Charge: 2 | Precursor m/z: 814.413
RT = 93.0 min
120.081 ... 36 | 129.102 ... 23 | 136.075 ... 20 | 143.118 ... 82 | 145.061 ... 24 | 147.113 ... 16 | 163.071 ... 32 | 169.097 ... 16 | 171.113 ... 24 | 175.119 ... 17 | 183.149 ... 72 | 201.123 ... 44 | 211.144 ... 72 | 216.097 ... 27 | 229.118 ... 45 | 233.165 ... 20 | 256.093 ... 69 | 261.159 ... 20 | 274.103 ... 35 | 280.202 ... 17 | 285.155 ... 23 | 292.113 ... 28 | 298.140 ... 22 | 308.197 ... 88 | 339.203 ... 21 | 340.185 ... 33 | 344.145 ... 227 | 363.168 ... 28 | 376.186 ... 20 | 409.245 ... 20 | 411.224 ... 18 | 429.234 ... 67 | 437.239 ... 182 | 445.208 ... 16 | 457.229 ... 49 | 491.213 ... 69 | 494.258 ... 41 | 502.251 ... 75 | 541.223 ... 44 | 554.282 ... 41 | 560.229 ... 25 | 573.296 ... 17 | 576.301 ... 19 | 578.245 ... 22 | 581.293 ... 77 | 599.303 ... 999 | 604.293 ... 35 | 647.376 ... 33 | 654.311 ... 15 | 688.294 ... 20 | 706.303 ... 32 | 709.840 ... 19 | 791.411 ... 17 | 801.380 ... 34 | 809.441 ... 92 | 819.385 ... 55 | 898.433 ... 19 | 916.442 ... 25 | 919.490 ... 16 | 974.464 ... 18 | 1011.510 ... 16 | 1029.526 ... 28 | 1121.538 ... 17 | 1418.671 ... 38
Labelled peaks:
163.071 → y2+ +GS
292.113 → y3+ +E
502.251 → y5+ +PL
599.303 → y6+ +P
809.441 → y8+ +PL
229.118 → b2+ +ID
344.145 → b3+ +D
457.229 → b4+ +I
604.293 → b5+ +F
819.385 → b7+ +SQ
916.442 → b8+ +P
1029.526 → b9+ +L
145.061 → y2-H2O+
274.103 → y3-H2O+
581.293 → y6-H2O+
919.490 → y9-H2O+
801.380 → b7-H2O+
898.433 → b8-H2O+
1011.510 → b9-H2O+
201.123 → a2+
429.234 → a4+
576.301 → a5+
183.149 → internal PL-CO
211.144 → internal PL
216.097 → internal SQ
233.165 → internal IF-CO
261.159 → internal IF
308.197 → internal PLP
339.203 → internal QPL
340.185 → internal PLE
363.168 → internal FSQ
376.186 → internal DIF
437.239 → internal PPLE
491.213 → internal DDIF
494.258 → internal PPLEG
647.376 → internal PLPPLE
120.081 → immonium F
Interpretation: IDDIFSQPLPPLEGS
Confidence: 99%
PTMs: none; Theoretical neutral mass: 1626.8141 Da; Explained intensity: 80%; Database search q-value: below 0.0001; Protein match: ABC-type transport auxiliary lipoprotein component domain-containing protein (Pden_2691, A1B5I4); Neutral mass: 1626.811 Da; Residues the ladder does not order: I1-D2, S6-Q7, P11-L12, G14-S15

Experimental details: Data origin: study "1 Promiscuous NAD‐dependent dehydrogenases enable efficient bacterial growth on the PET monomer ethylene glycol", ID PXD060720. Taxon: Paracoccus denitrificans SD1. The sample: material: cells. enzyme=trypsin. Peptides were fragmented with HCD and the spectra were recorded on Orbitrap Exploris 480.